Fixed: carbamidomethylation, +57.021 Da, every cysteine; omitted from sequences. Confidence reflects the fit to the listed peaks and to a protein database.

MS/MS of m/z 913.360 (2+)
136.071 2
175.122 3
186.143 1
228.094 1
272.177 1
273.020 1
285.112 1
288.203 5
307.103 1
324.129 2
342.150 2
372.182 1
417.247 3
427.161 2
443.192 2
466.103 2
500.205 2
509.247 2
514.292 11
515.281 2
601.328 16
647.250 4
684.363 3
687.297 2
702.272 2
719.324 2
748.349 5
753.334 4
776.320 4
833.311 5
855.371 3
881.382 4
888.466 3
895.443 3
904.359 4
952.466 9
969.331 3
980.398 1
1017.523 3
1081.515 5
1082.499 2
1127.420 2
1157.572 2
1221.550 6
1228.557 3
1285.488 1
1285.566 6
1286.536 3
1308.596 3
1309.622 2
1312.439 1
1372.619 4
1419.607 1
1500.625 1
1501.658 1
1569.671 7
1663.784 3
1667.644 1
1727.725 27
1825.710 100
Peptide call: SAS(ph)QSGM(ox)EGFM(ox)SPELR
Reliability: 75%
Alternative assignments: S(ph)ASQSGM(ox)EGFM(ox)SPELR, probability 15%; SASQS(ph)GM(ox)EGFM(ox)SPELR, probability 5%
Peak labels (best match): y1 +R 175.122, y2 +L 288.203, y3 +E 417.247, y4 +P 514.292, y5 +S 601.328, y7 +FM(ox) 895.443, y8 +G 952.466, y9 +E 1081.515, y10 +M(ox) 1228.557, y11 +G 1285.566, y12 +S 1372.619, y13 +Q 1500.625, y14 +S(ph) 1667.644, b12 1312.439, y8-CH4SO 888.466, y12-CH4SO 1308.596, y14-H3PO4 1569.671, b3-H3PO4 228.094, b5-H3PO4 443.192, b6-H3PO4 500.205, b7-H3PO4 647.250, b9-H3PO4 833.311, b10-H3PO4 980.398, b11-H3PO4 1127.420, parent-H2O 2+ 904.359

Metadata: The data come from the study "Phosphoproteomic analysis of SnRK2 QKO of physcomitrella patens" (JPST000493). The sample: organism: Physcomitrella patens. For digestion, trypsin was used. Instrument for these spectra: TripleTOF 5600.